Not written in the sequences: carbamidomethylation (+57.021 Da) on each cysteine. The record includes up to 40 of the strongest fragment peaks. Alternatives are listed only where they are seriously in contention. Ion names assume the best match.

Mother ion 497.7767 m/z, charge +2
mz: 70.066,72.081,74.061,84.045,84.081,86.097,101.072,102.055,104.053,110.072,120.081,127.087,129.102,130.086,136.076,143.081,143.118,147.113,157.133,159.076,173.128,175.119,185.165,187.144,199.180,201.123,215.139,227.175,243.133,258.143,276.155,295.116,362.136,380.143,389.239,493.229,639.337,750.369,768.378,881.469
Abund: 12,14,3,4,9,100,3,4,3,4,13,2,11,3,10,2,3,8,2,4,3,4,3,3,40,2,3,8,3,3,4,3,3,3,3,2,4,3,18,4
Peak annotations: 84.045 -> immonium E-H2O | 84.081 -> immonium K-NH3 | 86.097 -> immonium L/I | 102.055 -> immonium E | 129.102 -> y1-H2O | 130.086 -> y1-NH3 | 136.076 -> immonium Y | 147.113 -> y1 | 199.180 -> a2 | 215.139 -> internal-IE-CO | 227.175 -> b2 | 243.133 -> internal-IE | 258.143 -> y2-H2O | 276.155 -> y2 | 362.136 -> internal-ESY-H2O | 380.143 -> internal-ESY | 389.239 -> y3 | 493.229 -> internal-IESY | 639.337 -> y5 | 750.369 -> y6-H2O | 768.378 -> y6 | 881.469 -> y7
Top candidate: LIESYLEK
Probability correct: 99%
PTMs: none
Elemental formula: C46H75N9O15
Explained intensity: 75%
Bonds covered: 6 of 7
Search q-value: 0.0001
Measured neutral mass: 993.539 Da
Residues whose order the peaks leave open: S4-Y5

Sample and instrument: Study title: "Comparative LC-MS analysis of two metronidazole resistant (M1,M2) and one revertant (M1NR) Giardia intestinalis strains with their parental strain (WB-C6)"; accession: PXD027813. Source organism: Giardia lamblia ATCC 50803. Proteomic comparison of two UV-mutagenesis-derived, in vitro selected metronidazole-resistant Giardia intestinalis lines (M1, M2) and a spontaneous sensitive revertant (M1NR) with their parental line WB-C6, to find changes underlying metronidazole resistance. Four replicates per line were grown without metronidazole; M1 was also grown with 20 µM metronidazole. The sample: material: trophozoite cells; medium: TYI-S-33; strain: WB-C6; genotype: parental, metronidazole sensitive. Peptides were generated by digestion with trypsin. The instrument was Q Exactive Plus, and the fragmentation method was HCD.